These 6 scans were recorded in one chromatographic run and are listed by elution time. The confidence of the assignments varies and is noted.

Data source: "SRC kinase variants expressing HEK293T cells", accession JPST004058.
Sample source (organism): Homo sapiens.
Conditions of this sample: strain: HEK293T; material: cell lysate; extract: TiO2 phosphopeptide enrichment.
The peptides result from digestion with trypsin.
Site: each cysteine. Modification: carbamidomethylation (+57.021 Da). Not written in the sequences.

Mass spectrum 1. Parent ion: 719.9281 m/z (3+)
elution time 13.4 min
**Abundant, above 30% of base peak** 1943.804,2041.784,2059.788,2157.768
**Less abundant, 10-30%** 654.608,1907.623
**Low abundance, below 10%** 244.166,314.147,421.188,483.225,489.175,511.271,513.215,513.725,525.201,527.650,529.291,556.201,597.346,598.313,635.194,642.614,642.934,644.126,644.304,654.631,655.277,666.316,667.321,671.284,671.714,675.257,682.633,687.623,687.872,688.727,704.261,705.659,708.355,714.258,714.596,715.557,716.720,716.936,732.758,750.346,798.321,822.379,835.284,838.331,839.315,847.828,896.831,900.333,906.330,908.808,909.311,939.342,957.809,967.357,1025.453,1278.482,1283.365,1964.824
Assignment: HIVSNDS[+79.9663]SDS[+79.9663]DDESHEPK, probability 45%; HIVSNDSS[+79.9663]DS[+79.9663]DDESHEPK, probability 30%; HIVS[+79.9663]NDSSDS[+79.9663]DDESHEPK, probability 5%; other, probability 20%
Same sequence; the site is what is uncertain.
Peak labels (first sequence): y2 244.166, y7^2 421.188, y9-H3PO4^2 513.215, b6 666.316, parent-NH3^3 714.258, b12^2 716.720, b8-H3PO4 822.379, b16^2 957.809, y16 1907.623, parent 2157.768

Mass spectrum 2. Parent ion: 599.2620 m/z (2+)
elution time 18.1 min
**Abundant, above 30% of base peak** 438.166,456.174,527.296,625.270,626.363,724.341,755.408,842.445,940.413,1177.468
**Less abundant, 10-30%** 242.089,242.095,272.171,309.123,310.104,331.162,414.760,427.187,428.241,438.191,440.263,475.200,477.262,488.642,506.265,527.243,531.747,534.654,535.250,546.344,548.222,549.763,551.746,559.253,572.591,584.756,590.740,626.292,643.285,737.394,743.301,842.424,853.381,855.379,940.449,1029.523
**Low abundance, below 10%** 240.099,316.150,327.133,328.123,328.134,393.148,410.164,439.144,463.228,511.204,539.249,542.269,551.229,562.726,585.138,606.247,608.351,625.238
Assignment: EQSEVSVS[+79.9663]PR, probability 98%
Monoisotopic mass: 1196.5074 Da
Peak labels: b2-H2O 240.099, y2 272.171, int SEV 316.150, b3-H2O 327.133, y4-H3PO4 440.263, b4-H2O 456.174, y5-H3PO4 527.296, parent-NH3^2 590.740, y5 625.270, y6-H3PO4 626.363, y6 724.341, y7-H3PO4 755.408, y8-H3PO4 842.445, y7 853.381, y8 940.413

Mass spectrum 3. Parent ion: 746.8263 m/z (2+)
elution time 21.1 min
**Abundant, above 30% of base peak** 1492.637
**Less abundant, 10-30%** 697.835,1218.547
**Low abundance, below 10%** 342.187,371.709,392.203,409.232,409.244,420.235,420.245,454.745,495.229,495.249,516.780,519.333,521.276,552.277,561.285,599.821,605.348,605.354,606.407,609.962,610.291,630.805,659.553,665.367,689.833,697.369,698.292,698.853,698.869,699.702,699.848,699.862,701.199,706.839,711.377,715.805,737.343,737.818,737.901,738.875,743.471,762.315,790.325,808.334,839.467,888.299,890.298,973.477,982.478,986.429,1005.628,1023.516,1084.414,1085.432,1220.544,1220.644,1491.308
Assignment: [-17.0265]-QYPDS[+79.9663]PHPVPHR, probability 99%
Monoisotopic mass: 1491.6296 Da
Peak labels: y6^2 371.709, y3-NH3 392.203, y3 409.232, y7^2 420.235, y8-H3PO4^2 454.745, y8-NH3^2 495.229, y5 605.354, parent-H3PO4^2 697.835, parent-H2O^2 737.818, b7-H3PO4 790.325, y7 839.467, b7 888.299, b9-H3PO4 986.429, y9-H3PO4 1023.516, b9 1084.414, y10 1218.547, b11-H3PO4 1220.544, parent 1492.637

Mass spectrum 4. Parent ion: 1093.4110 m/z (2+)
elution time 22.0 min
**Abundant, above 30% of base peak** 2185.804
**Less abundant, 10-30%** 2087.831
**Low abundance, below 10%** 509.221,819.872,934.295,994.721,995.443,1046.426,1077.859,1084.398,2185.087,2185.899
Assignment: HQQDS[+79.9663]DLSAACS[+79.9663]DADLHR, probability 25%; HQQDSDLS[+79.9663]AACS[+79.9663]DADLHR, probability 15%; HQQDS[+79.9663]DLS[+79.9663]AACSDADLHR, probability 15%; other, probability 45%
Same sequence; the site is what is uncertain.
Peak labels (first sequence): parent-H2O^2 1084.398, parent 2185.804

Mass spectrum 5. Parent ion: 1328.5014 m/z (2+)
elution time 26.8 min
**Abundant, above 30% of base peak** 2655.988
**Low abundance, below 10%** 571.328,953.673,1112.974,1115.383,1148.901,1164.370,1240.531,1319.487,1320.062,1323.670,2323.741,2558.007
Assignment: unidentified

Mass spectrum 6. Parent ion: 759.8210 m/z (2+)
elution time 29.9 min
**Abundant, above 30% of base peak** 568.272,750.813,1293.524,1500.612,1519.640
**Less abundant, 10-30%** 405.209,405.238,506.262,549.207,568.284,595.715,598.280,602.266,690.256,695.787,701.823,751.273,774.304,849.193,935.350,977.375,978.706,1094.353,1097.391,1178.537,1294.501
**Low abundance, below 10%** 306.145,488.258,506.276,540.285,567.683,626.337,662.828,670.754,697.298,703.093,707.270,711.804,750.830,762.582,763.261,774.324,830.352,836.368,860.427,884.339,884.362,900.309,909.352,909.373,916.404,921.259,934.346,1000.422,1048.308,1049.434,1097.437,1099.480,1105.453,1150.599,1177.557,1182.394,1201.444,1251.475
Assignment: QPPVYCTS[+79.9663]PDFK, probability 85%; QPPVYCT[+79.9663]SPDFK, probability 10%
Same sequence; the site is what is uncertain.
Monoisotopic mass: 1517.6262 Da
Peak labels (first sequence): b3-NH3 306.145, b4-NH3 405.209, y4-H2O 488.258, y4 506.262, y8^2 549.207, b5-NH3 568.272, y10-H3PO4^2 598.280, y11^2 695.787, parent-H2O^2 750.813, y6 774.304, y7-H3PO4 836.368, y7 934.346, y8 1097.391, y10 1293.524